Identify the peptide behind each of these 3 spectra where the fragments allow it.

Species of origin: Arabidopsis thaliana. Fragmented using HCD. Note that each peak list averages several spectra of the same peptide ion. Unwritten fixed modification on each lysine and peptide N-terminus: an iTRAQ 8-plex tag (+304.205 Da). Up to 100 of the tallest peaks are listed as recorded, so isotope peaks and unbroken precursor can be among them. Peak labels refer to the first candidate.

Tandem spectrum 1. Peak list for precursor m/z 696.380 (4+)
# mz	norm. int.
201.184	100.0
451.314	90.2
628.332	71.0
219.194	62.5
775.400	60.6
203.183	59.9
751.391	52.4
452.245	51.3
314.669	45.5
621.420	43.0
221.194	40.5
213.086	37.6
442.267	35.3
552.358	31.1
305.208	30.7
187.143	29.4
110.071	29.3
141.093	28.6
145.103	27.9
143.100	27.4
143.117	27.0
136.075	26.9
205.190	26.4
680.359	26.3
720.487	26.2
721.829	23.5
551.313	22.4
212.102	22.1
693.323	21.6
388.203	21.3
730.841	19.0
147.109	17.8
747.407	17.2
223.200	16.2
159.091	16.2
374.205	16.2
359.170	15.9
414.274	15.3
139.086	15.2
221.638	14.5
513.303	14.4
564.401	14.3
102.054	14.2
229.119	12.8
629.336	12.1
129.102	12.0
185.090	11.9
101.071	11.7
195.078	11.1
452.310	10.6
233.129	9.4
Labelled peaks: 101.071 = immonium Q; 110.071 = immonium H; 221.638 = b1++; 305.208 = tag ion; 314.669 = b3++; 388.203 = b4++; 414.274 = a1; 442.267 = b1; 451.314 = y1; 452.310 = y1 M+1; 513.303 = b2; 564.401 = y2; 621.420 = y3; 628.332 = b3; 629.336 = b3 M+1; 693.323 = b11-H2O++; 720.487 = y4; 721.829 = b12-H2O++; 730.841 = b12++; 747.407 = a4; 775.400 = b4
What it could be:
1. HADFPGSNN[+0.9840]GTGLFQTIVGLK: moderate, 75%
2. HADFPGSN[+0.9840]NGTGLFQTIVGLK: very weak, 15%

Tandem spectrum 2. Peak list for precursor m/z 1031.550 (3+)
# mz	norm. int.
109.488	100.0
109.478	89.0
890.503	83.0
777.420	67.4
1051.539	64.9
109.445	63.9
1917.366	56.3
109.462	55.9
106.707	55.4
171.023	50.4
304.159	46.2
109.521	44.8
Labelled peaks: 304.159 = y2; 777.420 = b4; 890.503 = b5; 1051.539 = y9
What it could be:
1. ANTWLIPPTAAQSPAAFPPLPVEDER: weak, 60%

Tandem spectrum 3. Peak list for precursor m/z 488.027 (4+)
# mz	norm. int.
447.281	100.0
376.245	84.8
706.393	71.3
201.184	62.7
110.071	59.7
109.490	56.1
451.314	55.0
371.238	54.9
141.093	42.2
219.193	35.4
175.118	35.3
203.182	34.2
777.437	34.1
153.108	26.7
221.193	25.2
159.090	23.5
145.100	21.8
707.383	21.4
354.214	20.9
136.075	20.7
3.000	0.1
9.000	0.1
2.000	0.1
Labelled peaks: 110.071 = immonium H; 175.118 = y1; 354.214 = y3-NH3; 371.238 = y3; 376.245 = b1; 447.281 = b2; 706.393 = y6; 777.437 = y7
What it could be:
1. AAVAAAENGLAPTHPVR: strong, 90%
Formula: C78[13C]7H141N26[15N]O25
Order not shown by the fragments: V3-L10, P12-H14, P15-V16